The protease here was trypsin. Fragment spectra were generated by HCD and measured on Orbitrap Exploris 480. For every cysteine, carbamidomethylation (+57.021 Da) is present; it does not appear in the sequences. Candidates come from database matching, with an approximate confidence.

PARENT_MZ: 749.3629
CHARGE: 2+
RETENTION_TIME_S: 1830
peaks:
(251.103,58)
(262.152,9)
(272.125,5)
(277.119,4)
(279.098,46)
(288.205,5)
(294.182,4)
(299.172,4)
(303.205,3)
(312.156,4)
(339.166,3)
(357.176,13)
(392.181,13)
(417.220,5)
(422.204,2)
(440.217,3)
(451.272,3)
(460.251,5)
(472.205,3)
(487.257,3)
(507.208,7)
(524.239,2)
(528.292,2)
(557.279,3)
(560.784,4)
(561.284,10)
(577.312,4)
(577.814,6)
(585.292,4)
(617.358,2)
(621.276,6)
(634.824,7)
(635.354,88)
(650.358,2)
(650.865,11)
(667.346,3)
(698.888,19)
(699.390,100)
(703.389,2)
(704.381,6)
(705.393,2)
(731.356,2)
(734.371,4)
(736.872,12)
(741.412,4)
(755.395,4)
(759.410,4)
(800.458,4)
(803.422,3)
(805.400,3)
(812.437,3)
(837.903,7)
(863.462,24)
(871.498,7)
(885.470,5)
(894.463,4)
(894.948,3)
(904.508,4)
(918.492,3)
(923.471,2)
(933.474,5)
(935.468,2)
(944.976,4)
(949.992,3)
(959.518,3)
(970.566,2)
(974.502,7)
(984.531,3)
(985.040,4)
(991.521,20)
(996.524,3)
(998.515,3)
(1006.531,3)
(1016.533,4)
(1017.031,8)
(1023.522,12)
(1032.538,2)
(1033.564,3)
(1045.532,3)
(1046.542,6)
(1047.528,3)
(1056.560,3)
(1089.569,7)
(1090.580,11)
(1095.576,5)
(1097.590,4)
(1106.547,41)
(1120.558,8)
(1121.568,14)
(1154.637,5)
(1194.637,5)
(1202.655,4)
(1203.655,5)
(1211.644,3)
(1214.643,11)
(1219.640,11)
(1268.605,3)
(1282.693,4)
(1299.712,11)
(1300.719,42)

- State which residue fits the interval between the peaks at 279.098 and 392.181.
  The gap equals 113.083 and corresponds to leucine or isoleucine (L/I), which has a residue mass of 113.084.

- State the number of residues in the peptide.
  12 residues in total.

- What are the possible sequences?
  #1 DYLDQLDPSYLR: 99%

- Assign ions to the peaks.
    635.354 y5+
  251.103 a2+
  279.098 b2+
  1106.547 y9+
  863.462 y7+
  991.521 y8+
  357.176 internal LDQ
  392.181 b3+
  1219.640 y10+
  974.502 y8-NH3+
  507.208 b4+
  288.205 y2+
  487.257 y8-H2O++
  472.205 internal DQLD
Probable second peptide in the scan: VPPLGESITEAVVGK, charge 2, m/z 748.42; its peaks: b3+ 294.182, y3+ 303.205, y12+ 1202.655, y13+ 1299.712